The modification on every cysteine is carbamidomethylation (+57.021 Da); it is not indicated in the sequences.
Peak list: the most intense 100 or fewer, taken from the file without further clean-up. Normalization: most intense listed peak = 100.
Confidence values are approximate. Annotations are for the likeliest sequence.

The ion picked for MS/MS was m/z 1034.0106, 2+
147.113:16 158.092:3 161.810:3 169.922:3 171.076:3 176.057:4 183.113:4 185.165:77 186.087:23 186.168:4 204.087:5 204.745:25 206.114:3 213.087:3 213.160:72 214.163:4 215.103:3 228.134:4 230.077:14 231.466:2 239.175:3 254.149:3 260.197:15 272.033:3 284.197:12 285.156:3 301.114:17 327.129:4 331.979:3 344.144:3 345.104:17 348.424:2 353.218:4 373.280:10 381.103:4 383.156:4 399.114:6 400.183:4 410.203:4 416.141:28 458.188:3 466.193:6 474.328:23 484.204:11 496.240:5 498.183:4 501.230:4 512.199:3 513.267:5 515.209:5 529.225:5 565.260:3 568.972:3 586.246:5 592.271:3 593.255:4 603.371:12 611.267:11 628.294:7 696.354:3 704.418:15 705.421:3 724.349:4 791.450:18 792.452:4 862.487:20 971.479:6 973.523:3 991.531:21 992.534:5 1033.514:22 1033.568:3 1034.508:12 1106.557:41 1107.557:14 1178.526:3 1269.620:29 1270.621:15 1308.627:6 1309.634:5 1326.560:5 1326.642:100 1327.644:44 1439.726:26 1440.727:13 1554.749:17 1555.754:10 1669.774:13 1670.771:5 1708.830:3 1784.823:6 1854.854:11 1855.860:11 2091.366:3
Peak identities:
ion	m/z
y_1	147.113
AN-CO internal	158.092
a_2	185.165
AN internal	186.087
a_2 isotope	186.168
b_2	213.160
b_2 isotope	214.163
ND internal	230.077
y_2	260.197
b_3	284.197
VAN internal	285.156
AND internal	301.114
DDL internal	344.144
NDD internal	345.104
y_3	373.280
VAND internal	400.183
ANDD internal	416.141
NDDL internal	458.188
y_4	474.328
b_5-NH3	496.240
b_5	513.267
y_5	603.371
b_6-NH3	611.267
b_6	628.294
y_6	704.418
y_6 isotope	705.421
b_7-NH3	724.349
y_7	791.450
y_7 isotope	792.452
y_8	862.487
y_9-H2O	973.523
y_9	991.531
y_9 isotope	992.534
y_10	1106.557
y_10 isotope	1107.557
y_11	1269.620
y_11 isotope	1270.621
y_12-H2O	1308.627
y_12-H2O isotope	1309.634
y_12	1326.642
y_12 isotope	1327.644
y_13	1439.726
y_13 isotope	1440.727
y_14	1554.749
y_14 isotope	1555.754
y_15	1669.774
y_15 isotope	1670.771
y_17	1854.854
y_17 isotope	1855.860
Suggested sequence: IVANDDLGYDEASTETLLK 0.99
PTMs: none; Elemental formula: C89H143N21O35; Calculated mass: 2066.0055 Da; Error: +0.5 ppm; Bond coverage: 17 of 18; Precursor neutral mass: 2066.007 Da; Residues whose order the peaks leave open: I1-V2

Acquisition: The peptides result from digestion with trypsin. The peptides were measured on Q Exactive.